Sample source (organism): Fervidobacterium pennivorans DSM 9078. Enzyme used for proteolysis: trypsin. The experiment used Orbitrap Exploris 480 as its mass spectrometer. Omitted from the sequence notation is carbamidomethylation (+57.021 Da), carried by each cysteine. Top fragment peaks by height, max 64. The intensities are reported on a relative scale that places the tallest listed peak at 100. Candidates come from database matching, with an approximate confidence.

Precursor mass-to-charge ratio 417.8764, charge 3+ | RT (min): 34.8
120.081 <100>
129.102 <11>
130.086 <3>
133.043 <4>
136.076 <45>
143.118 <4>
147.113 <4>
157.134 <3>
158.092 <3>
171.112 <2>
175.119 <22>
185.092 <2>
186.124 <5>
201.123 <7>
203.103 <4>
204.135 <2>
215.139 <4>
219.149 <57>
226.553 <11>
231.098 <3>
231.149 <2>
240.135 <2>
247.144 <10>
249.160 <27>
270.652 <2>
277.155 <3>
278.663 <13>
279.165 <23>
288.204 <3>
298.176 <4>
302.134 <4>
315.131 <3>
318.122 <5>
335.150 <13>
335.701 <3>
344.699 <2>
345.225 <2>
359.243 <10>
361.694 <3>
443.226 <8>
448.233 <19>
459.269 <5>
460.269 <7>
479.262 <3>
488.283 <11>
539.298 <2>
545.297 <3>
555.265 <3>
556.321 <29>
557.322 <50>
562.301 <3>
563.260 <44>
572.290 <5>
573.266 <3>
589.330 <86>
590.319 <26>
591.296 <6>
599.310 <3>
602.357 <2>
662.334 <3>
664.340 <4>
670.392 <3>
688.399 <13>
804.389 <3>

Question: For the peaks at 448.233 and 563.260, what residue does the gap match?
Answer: Delta = 115.027; match: aspartate (D) (residue mass 115.027).

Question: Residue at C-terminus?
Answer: Arginine [R].

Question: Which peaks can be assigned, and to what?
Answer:
- b(2)-H2O 2+, 120.08
- y(4), 563.26
- y(1), 175.12
- y(3), 448.23
- y(2), 335.15
- b(4), 443.23
- y(2)-NH3, 318.12
- Imm-C(cam), 133.04
- y(5), 662.33
- b(5)-NH3, 573.27
- y(1)-NH3, 158.09
- int QGE, 315.13
- b(7), 804.39
- b(2)-NH3, 240.14

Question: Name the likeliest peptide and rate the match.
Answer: KQGEFVDLCR
Probability: 0.99

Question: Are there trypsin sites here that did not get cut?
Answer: The sequence shows 1: after K1.